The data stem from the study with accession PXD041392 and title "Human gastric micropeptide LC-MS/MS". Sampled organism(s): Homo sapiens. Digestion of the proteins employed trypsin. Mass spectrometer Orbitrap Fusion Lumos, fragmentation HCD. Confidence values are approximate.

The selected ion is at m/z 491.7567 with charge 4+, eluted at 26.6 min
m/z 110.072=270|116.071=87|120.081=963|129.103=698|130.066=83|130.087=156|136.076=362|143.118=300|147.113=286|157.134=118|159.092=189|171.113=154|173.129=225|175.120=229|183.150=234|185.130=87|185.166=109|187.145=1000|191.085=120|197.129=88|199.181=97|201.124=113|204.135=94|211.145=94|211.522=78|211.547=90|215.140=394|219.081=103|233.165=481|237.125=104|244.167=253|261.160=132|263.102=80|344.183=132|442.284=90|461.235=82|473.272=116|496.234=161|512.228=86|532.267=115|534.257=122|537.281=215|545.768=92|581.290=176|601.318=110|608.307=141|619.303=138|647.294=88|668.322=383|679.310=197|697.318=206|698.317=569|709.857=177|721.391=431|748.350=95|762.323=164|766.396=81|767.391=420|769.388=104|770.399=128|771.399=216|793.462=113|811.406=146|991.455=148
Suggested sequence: TLM[Oxidation]ALGSLAVTKN[Deamidated]DGHYR
Assignment confidence: 99%
Runners-up: n/a
Modifications: oxidation on M3 and deamidation on N13
Error: +7.3 ppm
Matched intensity: 27%
Order not shown by the fragments: T1-L2, M3-A4, G6-L8, T11-K12, G15-Y17
Peak assignments:
m/z 110.072: imm H
m/z 136.076: imm Y
m/z 175.120: y1
m/z 187.145: a2
m/z 197.129: b2-H2O
m/z 215.140: b2
m/z 496.234: y8++
m/z 532.267: y4
m/z 545.768: y9++
m/z 581.290: y10++
m/z 647.294: y5
m/z 709.857: y13++
m/z 762.323: y6
m/z 766.396: y14++
m/z 991.455: y8